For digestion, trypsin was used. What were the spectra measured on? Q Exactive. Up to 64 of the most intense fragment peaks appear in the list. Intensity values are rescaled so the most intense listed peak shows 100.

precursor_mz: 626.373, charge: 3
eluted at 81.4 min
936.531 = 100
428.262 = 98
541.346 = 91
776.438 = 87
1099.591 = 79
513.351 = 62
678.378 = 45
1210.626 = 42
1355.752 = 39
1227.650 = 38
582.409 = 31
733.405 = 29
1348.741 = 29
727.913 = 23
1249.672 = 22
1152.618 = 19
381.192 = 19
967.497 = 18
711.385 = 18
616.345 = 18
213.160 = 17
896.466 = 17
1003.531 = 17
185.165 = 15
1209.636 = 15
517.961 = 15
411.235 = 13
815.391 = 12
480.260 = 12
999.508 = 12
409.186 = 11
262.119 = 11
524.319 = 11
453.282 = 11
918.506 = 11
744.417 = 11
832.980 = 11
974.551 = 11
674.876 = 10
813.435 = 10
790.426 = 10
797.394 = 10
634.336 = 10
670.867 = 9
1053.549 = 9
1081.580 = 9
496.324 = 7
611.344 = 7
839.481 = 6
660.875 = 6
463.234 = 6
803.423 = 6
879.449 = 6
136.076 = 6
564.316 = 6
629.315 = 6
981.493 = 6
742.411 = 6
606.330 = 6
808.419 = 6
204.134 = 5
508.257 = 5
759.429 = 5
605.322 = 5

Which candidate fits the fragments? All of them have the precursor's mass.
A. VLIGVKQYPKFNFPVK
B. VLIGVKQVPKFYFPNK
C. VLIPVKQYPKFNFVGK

VLIPVKQYPKFNFVGK, candidate C. Matched b and y ions per candidate: 4 for A, 4 for B and 13 for C.

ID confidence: 99%
Ion assignments:
204.13  y2
564.32  y5
711.39  y6
839.48  y7
936.53  y8
1099.59  y9
1227.65  y10
1355.75  y11
678.38  y11++
727.91  y12++
776.44  y13++
517.96  y13+++
832.98  y14++
213.16  b2
1210.63  y10-NH3
185.17  a2
262.12  int(FN)
409.19  int(FNF)
453.28  int(PVKQ)
508.26  int(FNFV)
616.35  int(PVKQY)
634.34  int(PKFNF)
733.41  int(PKFNFV)
136.08  immonium Y